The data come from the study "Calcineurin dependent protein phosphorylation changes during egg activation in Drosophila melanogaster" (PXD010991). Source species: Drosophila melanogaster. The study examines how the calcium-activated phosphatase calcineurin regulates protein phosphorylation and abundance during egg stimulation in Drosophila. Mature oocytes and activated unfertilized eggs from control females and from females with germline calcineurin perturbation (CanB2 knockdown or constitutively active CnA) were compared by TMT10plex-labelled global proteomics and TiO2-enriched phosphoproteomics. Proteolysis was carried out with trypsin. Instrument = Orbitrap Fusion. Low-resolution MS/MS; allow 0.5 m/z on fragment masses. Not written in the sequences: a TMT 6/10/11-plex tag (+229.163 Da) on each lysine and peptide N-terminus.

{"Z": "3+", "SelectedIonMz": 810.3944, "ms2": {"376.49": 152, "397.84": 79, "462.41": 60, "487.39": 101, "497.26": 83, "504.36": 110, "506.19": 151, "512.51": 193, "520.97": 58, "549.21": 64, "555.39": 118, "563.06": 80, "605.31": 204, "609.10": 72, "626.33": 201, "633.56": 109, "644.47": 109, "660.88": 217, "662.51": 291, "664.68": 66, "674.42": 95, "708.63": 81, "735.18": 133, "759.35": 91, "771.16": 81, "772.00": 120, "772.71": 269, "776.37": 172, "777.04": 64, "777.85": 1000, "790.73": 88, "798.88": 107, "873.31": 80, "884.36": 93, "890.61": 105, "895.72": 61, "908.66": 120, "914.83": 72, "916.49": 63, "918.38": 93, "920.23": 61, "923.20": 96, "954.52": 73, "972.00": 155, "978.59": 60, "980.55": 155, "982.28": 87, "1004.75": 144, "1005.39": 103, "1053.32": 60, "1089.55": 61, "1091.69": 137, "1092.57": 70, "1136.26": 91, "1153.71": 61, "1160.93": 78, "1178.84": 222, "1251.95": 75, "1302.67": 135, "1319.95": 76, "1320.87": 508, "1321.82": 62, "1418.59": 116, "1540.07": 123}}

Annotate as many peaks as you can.
y1 +K = 376.49, y2 +Q = 504.36, y3 +T = 605.31, y4 +G = 662.51, y5 +N = 776.37, y6 +N = 890.61, y7 +N = 1004.75, y8 +S = 1091.69, y9 +S = 1178.84, y11 +AA = 1320.87, b6 2+ = 462.41, b8 2+ +AD = 555.39, b10 +AA = 1251.95, b10 2+ = 626.33, b15 2+ = 884.36, y2-NH3 = 487.39, y4-H2O = 644.47, b3-H3PO4 = 512.51, b10-H3PO4 = 1153.71, b12-H3PO4 2+ = 664.68, b17-H3PO4 2+ = 914.83, b17-H2O 2+ = 954.52, b18-H3PO4 2+ = 978.59, y11 2+ or b11-H2O 2+ = 660.88, precursor-H3PO4 3+ = 777.85, y11 isotope = 1321.82

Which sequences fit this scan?
RGS(ph)QGQADAASSNNNGTQK, 99%

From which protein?
Cleavage and polyadenylation specificity factor subunit 5 (Cpsf5, Q0E8G6), residues 17 to 35.

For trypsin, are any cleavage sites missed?
1 missed, following R1.